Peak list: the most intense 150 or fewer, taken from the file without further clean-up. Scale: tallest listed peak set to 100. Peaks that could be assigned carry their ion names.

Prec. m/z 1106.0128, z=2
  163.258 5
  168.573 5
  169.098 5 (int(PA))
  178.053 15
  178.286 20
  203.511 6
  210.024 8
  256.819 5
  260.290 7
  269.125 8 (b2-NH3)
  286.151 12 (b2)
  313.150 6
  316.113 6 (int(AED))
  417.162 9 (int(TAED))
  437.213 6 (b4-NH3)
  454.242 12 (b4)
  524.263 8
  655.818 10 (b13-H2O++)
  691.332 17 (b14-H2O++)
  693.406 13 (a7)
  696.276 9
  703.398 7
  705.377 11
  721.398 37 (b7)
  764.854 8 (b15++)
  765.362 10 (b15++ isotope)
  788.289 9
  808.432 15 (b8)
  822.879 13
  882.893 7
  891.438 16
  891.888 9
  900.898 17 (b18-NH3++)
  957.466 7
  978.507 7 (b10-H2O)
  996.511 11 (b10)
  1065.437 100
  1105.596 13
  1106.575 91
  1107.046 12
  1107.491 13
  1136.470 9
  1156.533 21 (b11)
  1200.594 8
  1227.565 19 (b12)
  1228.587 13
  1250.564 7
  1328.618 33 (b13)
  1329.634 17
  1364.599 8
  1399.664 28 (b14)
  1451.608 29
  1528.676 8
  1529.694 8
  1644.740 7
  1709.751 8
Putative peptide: ERPAPAVSSTC[Carbamidomethyl]ATAEDSSVLY (almost certain, 99%)
Modifications: carbamidomethylation on C11
Elemental formula: C92H147N25O36S
Calculated monoisotopic mass: 2210.0161 Da
Cleavages seen: 10 of 20
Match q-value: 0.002
Measured neutral mass: 2210.011 Da
Termini: one end was not made by the enzyme
Order not shown by the fragments: E1-R2, P3-A4, P5-V7, S9-T10, D16-Y21

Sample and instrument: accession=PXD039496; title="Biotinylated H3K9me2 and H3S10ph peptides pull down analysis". Sampled organism(s): Mus musculus. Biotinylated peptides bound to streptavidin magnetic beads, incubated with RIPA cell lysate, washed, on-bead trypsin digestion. Experimental condition: strain: EGFP-SSC cell line; material: spermatogonial stem cell lysate; treatment: H3S10ph peptide bait; time: 48 h differentiation co-culture; extract: biotin-streptavidin peptide pull-down, on-bead digest. Digestion was done with trypsin. The experiment used Orbitrap Fusion Lumos as its mass spectrometer. Fragment m/z values are singly charged equivalents where a charge could be assigned, and as recorded otherwise.